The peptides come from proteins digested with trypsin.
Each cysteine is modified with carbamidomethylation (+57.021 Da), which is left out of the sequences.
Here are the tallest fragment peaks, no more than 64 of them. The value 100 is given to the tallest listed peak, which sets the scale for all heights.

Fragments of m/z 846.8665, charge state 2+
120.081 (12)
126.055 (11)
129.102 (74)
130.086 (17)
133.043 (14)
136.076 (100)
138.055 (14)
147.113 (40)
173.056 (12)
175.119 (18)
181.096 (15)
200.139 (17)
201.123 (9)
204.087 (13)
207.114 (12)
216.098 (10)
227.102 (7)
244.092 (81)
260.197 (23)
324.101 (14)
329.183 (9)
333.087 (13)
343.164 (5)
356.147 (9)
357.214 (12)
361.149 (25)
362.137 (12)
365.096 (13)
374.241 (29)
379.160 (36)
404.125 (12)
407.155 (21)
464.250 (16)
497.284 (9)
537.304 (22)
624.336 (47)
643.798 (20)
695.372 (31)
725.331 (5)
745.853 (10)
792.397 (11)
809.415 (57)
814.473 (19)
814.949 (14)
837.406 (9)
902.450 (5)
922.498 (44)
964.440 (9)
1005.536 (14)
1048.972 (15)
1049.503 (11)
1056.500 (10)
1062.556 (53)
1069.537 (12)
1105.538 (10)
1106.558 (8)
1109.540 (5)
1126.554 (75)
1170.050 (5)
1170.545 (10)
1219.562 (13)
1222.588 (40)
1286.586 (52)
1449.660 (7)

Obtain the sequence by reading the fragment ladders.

Neutral precursor mass: 1691.718 Da, from m/z 846.8665 at charge 2+.

With water plus a proton (19.018) as the starting point, the y ladder from the C-terminus reads:
y1 147.113: +128.095 = K
y2 260.197: +113.084 = L/I
y3 374.241: +114.044 = N
y4 537.304: +163.063 = Y
y5 624.336: +87.032 = S
y6 695.372: +71.036 = A
y7 809.415: +114.043 = N
y8 922.498: +113.083 = L/I
y9 1069.537: +147.039 = M(+15.99)
y10 1126.554: +57.017 = G
y11 1286.586: +160.032 = C(+57.02)
y12 1449.660: +163.074 = Y
MH+ exceeds the last y ion by 243.07, corresponding to possibly D + Q, or E + N

b series, read from the N-terminus, beginning at a proton (1.007):
b2 173.056: +172.049 = possibly D + G
b3 244.092: +71.036 = A
b4 407.155: +163.063 = Y

Combined: (172.049 Da)AYCGM(+15.99)LNASYNLK. These steps give only the mass of each gap. Each L may be isoleucine.

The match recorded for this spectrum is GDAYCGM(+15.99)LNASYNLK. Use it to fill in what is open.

GD weighs 172.048, for the gap of 172.049.
The whole peptide comes to 1691.728 Da, against 1691.718 measured.

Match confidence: 0.90
Fragment matches: 129.102 y1-H2O+, 130.086 y1-NH3+, 133.043 C(cam) immonium, 136.076 Y immonium, 147.113 y1+, 173.056 b2+, 216.098 a3+, 244.092 b3+, 260.197 y2+, 324.101 YC internal, 357.214 y3-NH3+, 365.096 CGM(+15.99) internal, 374.241 y3+, 379.160 a4+, 407.155 b4+, 537.304 y4+, 624.336 y5+, 643.798 y11++, 695.372 y6+, 725.331 y12++, 792.397 y7-NH3+, 809.415 y7+, 922.498 y8+, 1005.536 y9-CH4SO+, 1062.556 y10-CH4SO+, 1069.537 y9+, 1109.540 y10-NH3+, 1126.554 y10+, 1222.588 y11-CH4SO+, 1286.586 y11+, 1449.660 y12+